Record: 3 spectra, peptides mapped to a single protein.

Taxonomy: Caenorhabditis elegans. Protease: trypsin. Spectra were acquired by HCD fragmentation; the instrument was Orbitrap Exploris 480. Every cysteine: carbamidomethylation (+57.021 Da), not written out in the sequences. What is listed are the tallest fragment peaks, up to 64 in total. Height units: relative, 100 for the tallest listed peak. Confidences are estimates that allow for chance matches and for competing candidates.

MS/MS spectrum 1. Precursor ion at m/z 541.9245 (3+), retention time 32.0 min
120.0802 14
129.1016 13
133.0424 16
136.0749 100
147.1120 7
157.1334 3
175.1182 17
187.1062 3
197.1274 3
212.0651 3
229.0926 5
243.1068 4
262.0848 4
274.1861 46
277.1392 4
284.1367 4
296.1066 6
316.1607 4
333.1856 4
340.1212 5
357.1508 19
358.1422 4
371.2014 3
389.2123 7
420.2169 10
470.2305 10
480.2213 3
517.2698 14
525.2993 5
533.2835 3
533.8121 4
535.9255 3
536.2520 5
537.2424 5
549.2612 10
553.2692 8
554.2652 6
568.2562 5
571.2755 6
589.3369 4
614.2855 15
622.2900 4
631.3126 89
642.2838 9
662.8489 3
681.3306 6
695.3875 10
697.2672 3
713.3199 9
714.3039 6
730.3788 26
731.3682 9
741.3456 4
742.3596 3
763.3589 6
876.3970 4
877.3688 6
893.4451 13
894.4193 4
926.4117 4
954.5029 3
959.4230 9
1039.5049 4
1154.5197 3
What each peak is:
175.1182: y1+
274.1861: y2+
389.2123: y3+
517.2698: y4+
631.3126: y5+
316.1607: y5++
730.3788: y6+
893.4451: y7+
1154.5197: y9+
229.0926: b2+
357.1508: b3+
470.2305: b4+
571.2755: b5+
371.2014: y3-H2O+
614.2855: y5-NH3+
212.0651: b2-NH3+
340.1212: b3-NH3+
553.2692: b5-H2O+
535.9255: precursor-H2O+++
536.2520: precursor-NH3+++
243.1068: int(NQ)
262.0848: int(TC)
133.0424: immonium C(cam)
136.0749: immonium Y
Suggested sequence: NNQLTCYVNQDVR, 99%

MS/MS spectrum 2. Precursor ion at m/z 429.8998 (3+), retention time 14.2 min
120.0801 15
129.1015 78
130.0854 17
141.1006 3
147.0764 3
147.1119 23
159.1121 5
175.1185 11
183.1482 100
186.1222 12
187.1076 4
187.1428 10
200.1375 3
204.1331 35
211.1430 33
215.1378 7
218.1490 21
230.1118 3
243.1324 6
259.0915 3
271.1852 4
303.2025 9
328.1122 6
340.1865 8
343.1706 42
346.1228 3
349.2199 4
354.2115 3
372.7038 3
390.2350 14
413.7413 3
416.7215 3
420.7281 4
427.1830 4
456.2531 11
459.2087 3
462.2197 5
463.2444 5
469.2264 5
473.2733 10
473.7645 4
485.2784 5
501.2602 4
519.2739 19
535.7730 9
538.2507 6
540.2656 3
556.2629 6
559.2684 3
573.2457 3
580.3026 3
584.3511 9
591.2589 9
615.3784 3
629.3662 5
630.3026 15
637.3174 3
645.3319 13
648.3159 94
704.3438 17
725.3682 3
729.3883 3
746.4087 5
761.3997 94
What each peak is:
147.1119: y1+
218.1490: y2+
462.2197: y4+
591.2589: y5+
704.3438: y6+
416.7215: y7++
343.1706: b3+
456.2531: b4+
584.3511: b5+
349.2199: b6++
413.7413: b7++
535.7730: b9++
129.1015: y1-H2O+
130.0854: y1-NH3+
200.1375: y2-H2O+
573.2457: y5-H2O+
Suggested sequence: RADIKLEEDAK, 99%

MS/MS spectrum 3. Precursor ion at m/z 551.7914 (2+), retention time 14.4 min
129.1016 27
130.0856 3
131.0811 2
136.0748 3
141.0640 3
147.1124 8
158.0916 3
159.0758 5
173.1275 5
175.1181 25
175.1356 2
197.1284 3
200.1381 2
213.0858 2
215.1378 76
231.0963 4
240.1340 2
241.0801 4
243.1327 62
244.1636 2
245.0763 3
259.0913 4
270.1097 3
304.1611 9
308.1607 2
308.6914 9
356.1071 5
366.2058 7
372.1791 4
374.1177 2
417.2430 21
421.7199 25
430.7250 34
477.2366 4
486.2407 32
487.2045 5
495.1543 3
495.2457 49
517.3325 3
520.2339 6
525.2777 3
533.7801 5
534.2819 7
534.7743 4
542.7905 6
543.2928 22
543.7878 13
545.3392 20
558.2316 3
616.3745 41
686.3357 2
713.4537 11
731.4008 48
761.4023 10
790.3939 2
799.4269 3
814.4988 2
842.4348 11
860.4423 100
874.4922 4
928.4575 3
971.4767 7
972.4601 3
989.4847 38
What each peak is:
175.1181: y1+
304.1611: y2+
417.2430: y3+
545.3392: y4+
616.3745: y5+
308.6914: y5++
731.4008: y6+
366.2058: y6++
860.4423: y7+
430.7250: y7++
989.4847: y8+
495.2457: y8++
243.1327: b2+
372.1791: b3+
487.2045: b4+
686.3357: b6+
928.4575: b8+
158.0916: y1-NH3+
842.4348: y7-H2O+
421.7199: y7-H2O++
971.4767: y8-H2O+
972.4601: y8-NH3+
486.2407: y8-H2O++
215.1378: a2+
200.1381: int(AK)
231.0963: int(EE-CO)
241.0801: int(EE-H2O)
245.0763: int(ED)
259.0913: int(EE)
356.1071: int(EED-H2O)
374.1177: int(EED)
Suggested sequence: LEEDAKLER, 99%

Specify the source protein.
Ubiquitin carboxyl-terminal hydrolase 14 (usp-14, Q17361).

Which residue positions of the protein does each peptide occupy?
NNQLTCYVNQDVR (242-254), RADIKLEEDAK (341-351), LEEDAKLER (346-354).

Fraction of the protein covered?
27 of 489 residues (6%).